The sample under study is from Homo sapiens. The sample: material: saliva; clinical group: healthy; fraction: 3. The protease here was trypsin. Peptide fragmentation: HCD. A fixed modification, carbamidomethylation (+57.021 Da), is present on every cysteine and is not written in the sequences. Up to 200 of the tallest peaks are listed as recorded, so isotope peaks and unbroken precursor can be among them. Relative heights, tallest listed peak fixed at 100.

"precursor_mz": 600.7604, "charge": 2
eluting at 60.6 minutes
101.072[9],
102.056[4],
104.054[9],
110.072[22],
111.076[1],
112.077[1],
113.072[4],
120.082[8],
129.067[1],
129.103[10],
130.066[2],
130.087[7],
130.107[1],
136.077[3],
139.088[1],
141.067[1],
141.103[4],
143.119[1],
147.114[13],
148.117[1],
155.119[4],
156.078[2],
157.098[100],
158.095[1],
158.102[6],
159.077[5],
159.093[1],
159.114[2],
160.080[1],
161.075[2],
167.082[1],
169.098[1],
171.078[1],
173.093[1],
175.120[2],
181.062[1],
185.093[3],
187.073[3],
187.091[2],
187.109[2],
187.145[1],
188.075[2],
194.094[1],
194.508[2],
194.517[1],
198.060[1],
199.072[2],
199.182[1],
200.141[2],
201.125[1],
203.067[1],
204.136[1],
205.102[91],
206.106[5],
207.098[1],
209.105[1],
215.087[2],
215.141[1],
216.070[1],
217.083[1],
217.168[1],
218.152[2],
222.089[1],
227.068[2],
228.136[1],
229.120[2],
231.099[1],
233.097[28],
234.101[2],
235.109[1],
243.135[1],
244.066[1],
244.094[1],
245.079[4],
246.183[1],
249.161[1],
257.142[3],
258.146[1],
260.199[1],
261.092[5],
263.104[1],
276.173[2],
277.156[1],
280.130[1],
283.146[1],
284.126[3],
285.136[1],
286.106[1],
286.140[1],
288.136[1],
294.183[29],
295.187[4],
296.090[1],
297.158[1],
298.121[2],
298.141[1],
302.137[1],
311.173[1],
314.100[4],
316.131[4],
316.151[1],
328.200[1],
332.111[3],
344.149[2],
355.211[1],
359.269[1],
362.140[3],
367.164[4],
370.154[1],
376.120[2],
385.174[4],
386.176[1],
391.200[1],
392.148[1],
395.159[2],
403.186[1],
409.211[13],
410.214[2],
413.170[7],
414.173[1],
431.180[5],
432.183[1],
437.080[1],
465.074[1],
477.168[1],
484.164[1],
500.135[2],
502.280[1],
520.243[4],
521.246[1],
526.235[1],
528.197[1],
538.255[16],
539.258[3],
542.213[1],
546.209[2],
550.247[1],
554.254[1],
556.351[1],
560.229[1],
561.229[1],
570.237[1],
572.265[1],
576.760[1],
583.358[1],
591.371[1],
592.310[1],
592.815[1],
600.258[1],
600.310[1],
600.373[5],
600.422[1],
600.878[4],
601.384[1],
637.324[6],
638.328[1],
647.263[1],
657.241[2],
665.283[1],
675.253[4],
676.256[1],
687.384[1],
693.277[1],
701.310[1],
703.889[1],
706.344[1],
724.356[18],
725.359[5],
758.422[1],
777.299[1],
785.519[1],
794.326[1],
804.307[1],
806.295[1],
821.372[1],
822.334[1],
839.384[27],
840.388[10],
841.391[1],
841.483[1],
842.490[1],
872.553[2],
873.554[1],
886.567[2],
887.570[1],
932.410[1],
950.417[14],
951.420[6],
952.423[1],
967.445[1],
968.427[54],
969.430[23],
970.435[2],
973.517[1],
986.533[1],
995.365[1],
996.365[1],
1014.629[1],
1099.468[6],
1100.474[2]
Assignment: TMQ(deam)DSVEDFK 0.99
Modifications: deamidation on Q3
Chemical formula: C50H77N11O21S
Error: +3.9 ppm
Explained intensity: 61%
Stretches of unproven order: none
Peak annotations: 147.114 -> y(1); 294.183 -> y(2); 409.211 -> y(3); 538.255 -> y(4); 637.324 -> y(5); 724.356 -> y(6); 839.384 -> y(7); 968.427 -> y(8); 1099.468 -> y(9); 233.097 -> b(2); 362.140 -> b(3); 477.168 -> b(4); 129.103 -> y(1)-H2O; 130.087 -> y(1)-NH3; 276.173 -> y(2)-H2O; 277.156 -> y(2)-NH3; 391.200 -> y(3)-H2O; 520.243 -> y(4)-H2O; 706.344 -> y(6)-H2O; 821.372 -> y(7)-H2O; 950.417 -> y(8)-H2O; 215.087 -> b(2)-H2O; 205.102 -> a(2); 159.114 -> int. SV-CO; 169.098 -> int. SV-H2O; 187.109 -> int. SV; 201.125 -> int. VE-CO; 203.067 -> int. DS; 217.083 -> int. Q(deam)D-CO; 229.120 -> int. VE; 235.109 -> int. DF-CO; 245.079 -> int. Q(deam)D; 261.092 -> int. MQ(deam); 263.104 -> int. DF; 284.126 -> int. DSV-H2O; 298.141 -> int. SVE-H2O; 302.137 -> int. DSV; 314.100 -> int. Q(deam)DS-H2O; 316.151 -> int. SVE; 332.111 -> int. Q(deam)DS; 344.149 -> int. VED; 376.120 -> int. MQ(deam)D; 392.148 -> int. EDF; 431.180 -> int. Q(deam)DSV; 102.056 -> immonium E; 104.054 -> immonium M; 120.082 -> immonium F; 130.107 -> y(1)-H2O iso1; 148.117 -> y(1) iso1; 206.106 -> a(2) iso1; 234.101 -> b(2) iso1; 295.187 -> y(2) iso1; 410.214 -> y(3) iso1; 432.183 -> int. Q(deam)DSV iso1; 521.246 -> y(4)-H2O iso1; 539.258 -> y(4) iso1; 638.328 -> y(5) iso1; 725.359 -> y(6) iso1; 840.388 -> y(7) iso1; 841.391 -> y(7) iso2; 951.420 -> y(8)-H2O iso1; 952.423 -> y(8)-H2O iso2; 969.430 -> y(8) iso1; 970.435 -> y(8) iso2; 1100.474 -> y(9) iso1